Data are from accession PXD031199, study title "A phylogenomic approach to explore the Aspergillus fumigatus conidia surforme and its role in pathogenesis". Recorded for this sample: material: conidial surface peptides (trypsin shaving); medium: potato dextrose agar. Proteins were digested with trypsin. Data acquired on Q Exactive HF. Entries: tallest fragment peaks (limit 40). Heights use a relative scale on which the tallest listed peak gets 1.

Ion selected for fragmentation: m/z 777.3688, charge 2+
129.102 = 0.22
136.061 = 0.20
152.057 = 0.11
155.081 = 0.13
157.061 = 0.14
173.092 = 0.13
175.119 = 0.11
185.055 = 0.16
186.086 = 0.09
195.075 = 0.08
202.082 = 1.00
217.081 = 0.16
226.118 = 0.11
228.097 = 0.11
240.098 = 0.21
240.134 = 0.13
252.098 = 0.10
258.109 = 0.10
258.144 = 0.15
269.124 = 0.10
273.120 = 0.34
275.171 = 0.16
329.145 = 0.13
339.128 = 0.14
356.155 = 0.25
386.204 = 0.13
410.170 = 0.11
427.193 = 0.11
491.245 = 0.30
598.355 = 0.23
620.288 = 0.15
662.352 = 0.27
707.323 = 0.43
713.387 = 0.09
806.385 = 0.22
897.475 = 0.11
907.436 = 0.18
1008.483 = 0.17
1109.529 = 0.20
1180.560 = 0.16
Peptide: SNATATTTVSESEQK [99%]
Molecular formula: C61H104N18O29 | Calculated monoisotopic mass: 1552.7217 Da | Precursor error: +0.9 ppm | Explained intensity: 69% | Backbone bonds with an ion: 11 of 14 | Neutral mass: 1552.723 Da | Order taken from the database: S1-N2, S12-E13, Q14-K15
Ion assignments: 129.102 = y1-H2O+ | 155.081 = int(AT-H2O) | 173.092 = int(AT) | 185.055 = b2-NH3+ | 186.086 = int(NA) | 202.082 = b2+ | 217.081 = int(SE) | 240.098 = int(EQ-H2O) | 258.109 = int(EQ) | 258.144 = y2-NH3+ | 273.120 = b3+ | 275.171 = y2+ | 356.155 = b4-H2O+ | 386.204 = y3-H2O+ | 427.193 = b5-H2O+ | 491.245 = y4+ | 620.288 = y5+ | 707.323 = y6+ | 806.385 = y7+ | 907.436 = y8+ | 1008.483 = y9+ | 1109.529 = y10+ | 1180.560 = y11+